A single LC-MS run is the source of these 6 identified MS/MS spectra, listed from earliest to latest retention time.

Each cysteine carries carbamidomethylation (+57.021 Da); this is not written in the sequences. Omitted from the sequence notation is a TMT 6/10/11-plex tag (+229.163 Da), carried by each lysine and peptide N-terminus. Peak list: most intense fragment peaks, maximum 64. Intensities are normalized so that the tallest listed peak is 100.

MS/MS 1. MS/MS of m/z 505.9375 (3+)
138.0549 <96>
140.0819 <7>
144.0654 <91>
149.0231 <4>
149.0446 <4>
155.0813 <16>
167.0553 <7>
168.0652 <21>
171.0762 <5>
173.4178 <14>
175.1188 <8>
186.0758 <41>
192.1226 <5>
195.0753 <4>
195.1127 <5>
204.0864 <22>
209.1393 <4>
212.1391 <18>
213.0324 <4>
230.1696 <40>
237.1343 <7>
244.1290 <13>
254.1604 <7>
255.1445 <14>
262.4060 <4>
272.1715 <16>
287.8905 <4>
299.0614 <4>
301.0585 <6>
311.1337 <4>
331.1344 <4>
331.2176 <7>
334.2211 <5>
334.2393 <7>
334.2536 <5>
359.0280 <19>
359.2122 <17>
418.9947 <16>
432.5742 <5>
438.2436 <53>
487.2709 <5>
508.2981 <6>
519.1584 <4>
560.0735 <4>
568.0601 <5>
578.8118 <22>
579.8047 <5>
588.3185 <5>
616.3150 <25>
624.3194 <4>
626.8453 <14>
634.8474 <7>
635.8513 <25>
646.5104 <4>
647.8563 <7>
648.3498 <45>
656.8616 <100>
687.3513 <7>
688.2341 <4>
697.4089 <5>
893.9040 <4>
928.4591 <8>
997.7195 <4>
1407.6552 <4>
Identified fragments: 175.1188: y1+, 272.1715: y2+, 697.4089: y6+, 359.2122: b1+, 487.2709: b2+, 616.3150: b3+, 687.3513: b4+, 254.1604: y2-H2O+, 255.1445: y2-NH3+, 508.2981: y4-NH3+, 331.2176: a1+, 588.3185: a3+, 138.0549: HexNAc fragment, 144.0654: HexNAc fragment, 168.0652: HexNAc-2H2O, 186.0758: HexNAc-H2O, 204.0864: HexNAc, 438.2436: Y0+++, 656.8616: Y0++, 230.1696: whole tag
Best candidate: EQEAT(O-HexNAc1)PRPR
Match confidence: strong
Other candidates: none
Modified residues: O-linked sugar of composition HexNAc1 on T5
Calculated monoisotopic mass: 1514.7892 Da
Bond coverage: 6 of 8

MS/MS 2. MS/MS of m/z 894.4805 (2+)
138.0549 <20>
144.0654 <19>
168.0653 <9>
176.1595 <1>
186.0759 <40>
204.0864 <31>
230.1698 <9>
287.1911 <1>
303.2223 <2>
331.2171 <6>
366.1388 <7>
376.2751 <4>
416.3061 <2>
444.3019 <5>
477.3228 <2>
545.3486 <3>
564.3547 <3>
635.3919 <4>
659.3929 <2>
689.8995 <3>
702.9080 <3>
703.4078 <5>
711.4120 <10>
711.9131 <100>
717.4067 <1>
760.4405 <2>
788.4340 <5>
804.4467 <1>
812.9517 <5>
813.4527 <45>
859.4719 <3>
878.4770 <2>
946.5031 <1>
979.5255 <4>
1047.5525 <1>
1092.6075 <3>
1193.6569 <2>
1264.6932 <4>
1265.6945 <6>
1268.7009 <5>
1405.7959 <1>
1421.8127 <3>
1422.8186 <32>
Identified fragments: 376.2751: y1+, 477.3228: y2+, 564.3547: y3+, 635.3919: y4+, 878.4770: y6+, 979.5255: y7+, 1092.6075: y8+, 331.2171: b1+, 444.3019: b2+, 545.3486: b3+, 659.3929: b4+, 788.4340: b5+, 859.4719: b6+, 946.5031: b7+, 1047.5525: b8+, 303.2223: a1+, 416.3061: a2+, 760.4405: a5+, 138.0549: HexNAc fragment, 144.0654: HexNAc fragment, 168.0653: HexNAc-2H2O, 186.0759: HexNAc-H2O, 204.0864: HexNAc, 366.1388: HexHexNAc, 711.9131: Y0++, 813.4527: Y1++, 1422.8186: Y0+, 230.1698: whole tag
Best candidate: TLTNEASTK with O-linked sugar of composition HexNAc1Hex1 (+365.132 Da); the site is not settled
Match confidence: strong
Other candidates: none

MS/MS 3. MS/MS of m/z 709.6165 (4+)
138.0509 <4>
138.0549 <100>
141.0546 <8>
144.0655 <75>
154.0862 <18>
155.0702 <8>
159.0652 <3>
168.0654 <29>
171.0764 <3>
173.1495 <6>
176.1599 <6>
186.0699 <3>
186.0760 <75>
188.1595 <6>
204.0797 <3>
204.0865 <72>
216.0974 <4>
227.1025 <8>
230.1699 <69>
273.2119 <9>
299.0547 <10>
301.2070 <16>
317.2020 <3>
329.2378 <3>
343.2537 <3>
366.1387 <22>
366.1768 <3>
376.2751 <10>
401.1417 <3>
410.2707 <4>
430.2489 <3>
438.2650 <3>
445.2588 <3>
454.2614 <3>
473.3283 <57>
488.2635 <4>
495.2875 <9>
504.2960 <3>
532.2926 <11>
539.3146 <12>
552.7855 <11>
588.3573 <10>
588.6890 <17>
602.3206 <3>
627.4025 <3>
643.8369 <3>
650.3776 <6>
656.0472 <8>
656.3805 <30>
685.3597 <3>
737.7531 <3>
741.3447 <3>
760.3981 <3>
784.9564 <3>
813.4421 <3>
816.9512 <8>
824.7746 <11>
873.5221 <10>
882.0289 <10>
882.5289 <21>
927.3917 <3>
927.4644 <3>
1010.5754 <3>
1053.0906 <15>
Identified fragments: 376.2751: y1+, 473.3283: y2+, 301.2070: b1+, 438.2650: b2+, 539.3146: b3+, 488.2635: b8++, 552.7855: b9++, 602.3206: b10++, 643.8369: b11-H2O++, 273.2119: a1+, 410.2707: a2+, 138.0549: HexNAc fragment, 144.0655: HexNAc fragment, 168.0654: HexNAc-2H2O, 186.0760: HexNAc-H2O, 204.0865: HexNAc, 366.1387: HexHexNAc, 1053.0906: Y0++, 216.0974: internal TN, 366.1768: internal PPGN, 230.1699: whole tag
Best candidate: AHTPPGNAEVTTNIPK with O-linked sugar of composition HexNAc2Hex2 (+730.264 Da); the site is not settled
Match confidence: strong
Other candidates: none

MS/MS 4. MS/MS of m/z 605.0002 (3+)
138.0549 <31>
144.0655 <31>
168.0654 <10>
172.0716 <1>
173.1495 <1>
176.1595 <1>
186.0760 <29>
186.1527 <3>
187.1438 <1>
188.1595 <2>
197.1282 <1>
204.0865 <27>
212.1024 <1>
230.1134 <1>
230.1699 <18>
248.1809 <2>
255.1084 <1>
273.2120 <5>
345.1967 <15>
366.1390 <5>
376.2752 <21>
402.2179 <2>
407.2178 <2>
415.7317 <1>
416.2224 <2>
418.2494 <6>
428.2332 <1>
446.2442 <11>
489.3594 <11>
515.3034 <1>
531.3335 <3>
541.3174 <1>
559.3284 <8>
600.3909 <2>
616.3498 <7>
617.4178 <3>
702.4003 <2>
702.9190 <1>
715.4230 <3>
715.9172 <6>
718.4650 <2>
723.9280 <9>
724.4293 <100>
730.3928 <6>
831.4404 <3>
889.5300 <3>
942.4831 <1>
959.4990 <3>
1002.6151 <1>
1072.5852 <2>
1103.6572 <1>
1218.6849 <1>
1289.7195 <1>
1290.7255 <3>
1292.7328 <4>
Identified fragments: 376.2752: y1+, 489.3594: y2+, 617.4178: y3+, 718.4650: y4+, 889.5300: y6+, 1002.6151: y7+, 1103.6572: y8+, 345.1967: b1+, 446.2442: b2+, 559.3284: b3+, 616.3498: b4+, 730.3928: b5+, 831.4404: b6+, 959.4990: b7+, 1072.5852: b8+, 600.3909: y3-NH3+, 428.2332: b2-H2O+, 541.3174: b3-H2O+, 418.2494: a2+, 531.3335: a3+, 702.4003: a5+, 138.0549: HexNAc fragment, 144.0655: HexNAc fragment, 168.0654: HexNAc-2H2O, 186.0760: HexNAc-H2O, 204.0865: HexNAc, 366.1390: HexHexNAc, 724.4293: Y0++, 172.0716: internal GN, 212.1024: internal TQ-H2O, 230.1134: internal TQ, 230.1699: whole tag
Best candidate: DTLGNTQIK and O-linked sugar of composition HexNAc1Hex1 (+365.132 Da), position not fixed by the fragments
Match confidence: strong
Other candidates: none

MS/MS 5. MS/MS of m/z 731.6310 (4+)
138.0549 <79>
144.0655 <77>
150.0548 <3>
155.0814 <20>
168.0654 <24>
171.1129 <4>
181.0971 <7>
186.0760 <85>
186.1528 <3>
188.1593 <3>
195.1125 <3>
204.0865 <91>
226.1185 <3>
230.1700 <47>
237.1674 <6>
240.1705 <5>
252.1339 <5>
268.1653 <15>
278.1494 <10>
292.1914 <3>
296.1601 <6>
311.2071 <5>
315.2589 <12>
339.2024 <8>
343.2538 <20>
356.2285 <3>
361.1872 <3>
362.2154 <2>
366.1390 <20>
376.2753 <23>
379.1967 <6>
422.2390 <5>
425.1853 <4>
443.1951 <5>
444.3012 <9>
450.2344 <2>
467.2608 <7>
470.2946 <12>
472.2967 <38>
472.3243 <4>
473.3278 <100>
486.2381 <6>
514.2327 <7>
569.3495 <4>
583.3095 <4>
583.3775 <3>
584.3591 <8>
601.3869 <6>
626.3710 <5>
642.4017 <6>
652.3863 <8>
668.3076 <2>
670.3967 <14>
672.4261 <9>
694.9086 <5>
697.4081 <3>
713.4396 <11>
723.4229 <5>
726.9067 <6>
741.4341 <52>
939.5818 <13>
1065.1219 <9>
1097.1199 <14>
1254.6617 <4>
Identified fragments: 376.2753: y1+, 473.3278: y2+, 237.1674: y2++, 601.3869: y3+, 672.4261: y4+, 939.5818: y7+, 470.2946: y7++, 726.9067: y12++, 343.2538: b1+, 472.2967: b2+, 569.3495: b3+, 670.3967: b4+, 741.4341: b5+, 1254.6617: b10+, 583.3775: y3-H2O+, 584.3591: y3-NH3+, 694.9086: y12-CH4SO++, 652.3863: b4-H2O+, 723.4229: b5-H2O+, 315.2589: a1+, 444.3012: a2+, 642.4017: a4+, 713.4396: a5+, 138.0549: HexNAc fragment, 144.0655: HexNAc fragment, 168.0654: HexNAc-2H2O, 186.0760: HexNAc-H2O, 204.0865: HexNAc, 366.1390: HexHexNAc, 1097.1199: Y0++, 155.0814: internal PG, 171.1129: internal GL, 195.1125: internal PP, 226.1185: internal QP, 268.1653: internal PGL, 278.1494: internal PPT-H2O, 296.1601: internal PPT, 339.2024: internal APGL, 443.1951: internal PPTM(ox), 467.2608: internal PGLAQ, 514.2327: internal PPTM(ox)A, 230.1700: whole tag
Best candidate: LEPTAPPTM(ox)APGLAQPK plus O-linked sugar of composition HexNAc2Hex2 (+730.264 Da), site not determined
Match confidence: strong
Other candidates: none

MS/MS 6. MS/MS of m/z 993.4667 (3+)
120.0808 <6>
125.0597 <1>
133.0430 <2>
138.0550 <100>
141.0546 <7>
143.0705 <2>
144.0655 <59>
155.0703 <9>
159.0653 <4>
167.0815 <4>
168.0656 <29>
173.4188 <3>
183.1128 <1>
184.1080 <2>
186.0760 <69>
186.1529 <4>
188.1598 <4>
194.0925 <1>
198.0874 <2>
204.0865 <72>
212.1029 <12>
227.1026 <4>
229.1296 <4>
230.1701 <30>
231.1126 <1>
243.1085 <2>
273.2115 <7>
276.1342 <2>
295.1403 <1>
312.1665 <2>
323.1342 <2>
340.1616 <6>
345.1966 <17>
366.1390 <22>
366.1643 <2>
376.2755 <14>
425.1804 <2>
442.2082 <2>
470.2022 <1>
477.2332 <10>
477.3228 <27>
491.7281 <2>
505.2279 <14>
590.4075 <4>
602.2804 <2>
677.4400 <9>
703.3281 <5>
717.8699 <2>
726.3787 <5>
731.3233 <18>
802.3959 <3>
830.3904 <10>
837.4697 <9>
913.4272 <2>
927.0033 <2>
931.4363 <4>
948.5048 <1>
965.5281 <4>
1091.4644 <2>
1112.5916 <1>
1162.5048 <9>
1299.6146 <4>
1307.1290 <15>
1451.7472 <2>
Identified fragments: 376.2755: y1+, 477.3228: y2+, 590.4075: y3+, 677.4400: y4+, 837.4697: y5+, 965.5281: y6+, 1112.5916: y7+, 1451.7472: y10+, 726.3787: y10++, 345.1966: b1+, 505.2279: b2+, 602.2804: b3+, 731.3233: b4+, 830.3904: b5+, 931.4363: b6+, 1091.4644: b7+, 1162.5048: b8+, 948.5048: y6-NH3+, 717.8699: y10-NH3++, 913.4272: b6-H2O+, 477.2332: a2+, 703.3281: a4+, 802.3959: a5+, 138.0550: HexNAc fragment, 144.0655: HexNAc fragment, 168.0656: HexNAc-2H2O, 186.0760: HexNAc-H2O, 204.0865: HexNAc, 366.1390: HexHexNAc, 1307.1290: Y0++, 184.1080: internal PN-CO, 212.1029: internal PN, 227.1026: internal PE, 243.1085: internal NQ, 276.1342: internal QF, 340.1616: internal PNQ, 120.0808: immonium F, 133.0430: immonium C(cam), 230.1701: whole tag
Best candidate: DCPEVTCAPNQFQCSITK plus O-linked sugar of composition HexNAc1Hex1 (+365.132 Da), site not determined
Match confidence: strong
Other candidates: none

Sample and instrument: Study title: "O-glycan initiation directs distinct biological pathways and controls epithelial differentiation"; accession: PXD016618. This sample is of Homo sapiens origin. The study asks which biological pathways depend on each of the three main O-glycan initiating enzymes (GalNAc-T1, T2, T3) in keratinocytes. Isogenic HaCaT knockout lines were compared with wild type using transcriptomics, phosphoproteomics and differential O-glycoproteomics. These runs are high pH fractions of one TMT10plex-labelled mix of wild type and knockout clones, enriched for O-glycopeptides by Jacalin lectin. Reduction, alkylation, tryptic digestion, neuraminidase desialylation, TMT10plex labelling of wild type and GALNT1/2/3 knockout clones, Jacalin lectin weak affinity enrichment, high pH fractionation; nanoLC on Orbitrap Fusion with HCD/ETD fragmentation. Sample details: run type: fraction series; strain: HaCaT; material: keratinocyte cell line; extract: Jacalin lectin enriched desialylated O-glycopeptides; method: TMT10plex, Orbitrap Fusion, HCD/ETD; mixed conditions: wild type, GALNT1 knockout, GALNT2 knockout, GALNT3 knockout (three clones each); fraction: high pH fraction 4. enzyme=trypsin.